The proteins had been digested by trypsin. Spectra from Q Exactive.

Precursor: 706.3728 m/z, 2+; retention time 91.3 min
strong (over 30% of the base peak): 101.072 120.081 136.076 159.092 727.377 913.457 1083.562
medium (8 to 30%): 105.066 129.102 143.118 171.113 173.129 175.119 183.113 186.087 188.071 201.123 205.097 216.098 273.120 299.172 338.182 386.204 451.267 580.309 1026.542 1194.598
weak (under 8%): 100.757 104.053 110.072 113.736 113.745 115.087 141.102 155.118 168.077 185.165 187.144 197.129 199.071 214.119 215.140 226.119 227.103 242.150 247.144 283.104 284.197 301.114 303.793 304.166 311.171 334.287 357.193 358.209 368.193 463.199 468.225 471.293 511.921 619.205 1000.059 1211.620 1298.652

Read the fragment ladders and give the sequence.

Precursor m/z 706.3728 at 2+ works out to 1410.731 Da neutral mass.

The y ions, taken from the C-terminus, build up from water plus a proton (19.018):
y1 175.119: +156.101 = R
y2 338.182: +163.063 = Y
y3 451.267: +113.085 = L/I
y4 580.309: +129.042 = E
y5 727.377: +147.068 = F
y6 913.457: +186.080 = W
y7 1026.542: +113.085 = L/I
y8 1083.562: +57.020 = G
y9 1211.620: +128.058 = Q
y10 1298.652: +87.032 = S
From the end of the y ladder to the whole peptide (MH+): 113.09 = L/I

Starting from a proton (1.007), the b series reads from the N-terminus:
b2 201.123: +200.116 = tentatively L/I + S, or T + V, order unknown
b4 386.204: +185.081 = tentatively A + N, or G + Q, order unknown

The spectrum matches LSQGLWFELYR, whose calculated mass is 1410.730 Da. The masses do not tell L from I, so that choice is not read from the ladders.

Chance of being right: 99%
Peak annotations: immonium Q (101.072) | immonium F (120.081) | immonium Y (136.076) | GL-CO internal (143.118) | immonium W (159.092) | GL internal (171.113) | a2 (173.129) | y1 (175.119) | b2-H2O (183.113) | QG internal (186.087) | b2 (201.123) | SQ internal (216.098) | SQG internal (273.120) | QGL internal (299.172) | b3-H2O (311.171) | y2 (338.182) | GLW internal (357.193) | a4 (358.209) | b4-H2O (368.193) | b4 (386.204) | y3 (451.267) | WFE internal (463.199) | y4 (580.309) | y5 (727.377) | y6 (913.457) | y7 (1026.542) | y8 (1083.562) | y9-NH3 (1194.598) | y9 (1211.620) | y10 (1298.652)